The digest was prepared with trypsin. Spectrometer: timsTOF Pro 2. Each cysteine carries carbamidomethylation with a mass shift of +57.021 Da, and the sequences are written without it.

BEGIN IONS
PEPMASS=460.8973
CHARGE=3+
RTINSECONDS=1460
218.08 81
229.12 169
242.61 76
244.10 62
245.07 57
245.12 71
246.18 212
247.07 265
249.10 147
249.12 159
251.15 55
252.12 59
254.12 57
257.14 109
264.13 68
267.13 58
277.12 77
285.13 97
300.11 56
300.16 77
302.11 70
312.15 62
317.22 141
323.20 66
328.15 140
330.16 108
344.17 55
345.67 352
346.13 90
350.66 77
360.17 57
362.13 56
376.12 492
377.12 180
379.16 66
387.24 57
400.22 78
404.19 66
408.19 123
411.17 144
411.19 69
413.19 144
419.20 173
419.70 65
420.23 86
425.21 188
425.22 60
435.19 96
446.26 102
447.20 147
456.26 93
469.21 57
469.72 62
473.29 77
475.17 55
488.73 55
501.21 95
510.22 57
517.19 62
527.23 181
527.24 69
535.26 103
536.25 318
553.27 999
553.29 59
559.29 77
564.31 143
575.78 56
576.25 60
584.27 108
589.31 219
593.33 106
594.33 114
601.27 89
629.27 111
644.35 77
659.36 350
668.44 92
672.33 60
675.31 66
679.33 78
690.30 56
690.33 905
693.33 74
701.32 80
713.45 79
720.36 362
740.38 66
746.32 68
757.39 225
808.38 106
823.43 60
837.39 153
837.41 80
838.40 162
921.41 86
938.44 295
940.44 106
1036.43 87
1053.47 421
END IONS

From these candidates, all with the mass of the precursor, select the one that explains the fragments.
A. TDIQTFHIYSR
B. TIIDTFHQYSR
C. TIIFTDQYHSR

(B)
Number of matched b and y ions: 2 for A, 10 for B and 4 for C.

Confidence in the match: very high, 99%
Peak labels:
| m/z | ion |
|---|---|
| 553.27 | y4 |
| 690.33 | y5 |
| 1053.47 | y8 |
| 345.67 | y5^2 |
| 536.25 | y4-NH3 |
| 938.44 | y7 |
| 425.21 | y3 |
| 419.20 | y6^2 |
| 838.40 | y6 M+1 |
| 837.39 | y6 |
| 413.19 | internal FHQ |
| 408.19 | y3-NH3 |
| 535.26 | y4-H2O |
| 501.21 | internal DTFH |
| 1036.43 | y8-NH3 |
| 921.41 | y7-NH3 |
| 245.12 | y2-NH3 |
| 527.24 | y8^2 |
| 469.72 | y7^2 |
| 576.25 | internal FHQY |